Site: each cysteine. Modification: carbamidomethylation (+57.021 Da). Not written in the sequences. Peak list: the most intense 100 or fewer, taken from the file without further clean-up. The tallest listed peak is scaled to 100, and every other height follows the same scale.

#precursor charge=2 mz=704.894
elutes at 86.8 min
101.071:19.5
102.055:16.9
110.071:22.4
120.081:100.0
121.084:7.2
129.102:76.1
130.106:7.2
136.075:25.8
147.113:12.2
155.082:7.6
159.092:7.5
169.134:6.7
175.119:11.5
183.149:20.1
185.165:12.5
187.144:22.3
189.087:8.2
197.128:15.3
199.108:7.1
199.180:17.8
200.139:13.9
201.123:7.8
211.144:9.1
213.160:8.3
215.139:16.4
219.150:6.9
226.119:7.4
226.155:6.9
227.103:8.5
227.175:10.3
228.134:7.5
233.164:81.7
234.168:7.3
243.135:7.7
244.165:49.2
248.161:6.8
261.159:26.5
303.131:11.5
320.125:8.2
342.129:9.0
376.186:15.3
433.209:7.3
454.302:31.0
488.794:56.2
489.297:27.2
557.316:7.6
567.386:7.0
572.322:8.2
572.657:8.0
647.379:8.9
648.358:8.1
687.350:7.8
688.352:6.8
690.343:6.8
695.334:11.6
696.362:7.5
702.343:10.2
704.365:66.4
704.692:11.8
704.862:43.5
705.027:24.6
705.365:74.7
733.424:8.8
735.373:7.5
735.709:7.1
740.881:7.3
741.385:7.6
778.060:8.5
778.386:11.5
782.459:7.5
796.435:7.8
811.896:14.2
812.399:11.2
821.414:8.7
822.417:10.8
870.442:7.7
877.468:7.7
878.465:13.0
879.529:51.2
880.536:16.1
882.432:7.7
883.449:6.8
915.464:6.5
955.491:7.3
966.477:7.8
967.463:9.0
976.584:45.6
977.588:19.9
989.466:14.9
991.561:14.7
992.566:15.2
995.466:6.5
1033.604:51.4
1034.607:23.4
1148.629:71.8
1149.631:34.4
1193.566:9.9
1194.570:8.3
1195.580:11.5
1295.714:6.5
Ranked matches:
1) LFDGPPTNLPLPK (prob. 0.99)
Chemical formula: C67H105N15O18; Calculated mass: 1407.7762 Da; Matched intensity: 52%; Bond coverage: 9 of 12; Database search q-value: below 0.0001; Residues the ladder does not order: P6-N8, P10-L11
Ion assignments: Imm-F 120.081, a2 233.164, y1-H2O 129.102, y11 1148.629, y9²⁺ 488.794, y10 1033.604, y8 879.529, y2 244.165, y9 976.584, y11 iso1 1149.631, y4 454.302, y9²⁺ iso1 489.297, b2 261.159, y10 iso1 1034.607, LP-CO internal 183.149, y9 iso1 977.588, y8 iso1 880.536, b3 376.186, NL-CO internal 200.139, y1 147.113, LP internal 211.144, FDG internal 320.125, y12²⁺ 648.358, GP internal 155.082, NL internal 228.134, b4 433.209, b9 955.491, a2 iso1 234.168, y1-H2O iso1 130.106, Imm-F iso1 121.084, PT internal 199.108, y5 567.386, y2-H2O 226.155

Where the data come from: Recorded for this sample: material: tempeh; extract: SDS lysate, S-Trap tryptic peptides. Proteolysis was carried out with trypsin. Recorded with HCD fragmentation (instrument: Orbitrap Exploris 480).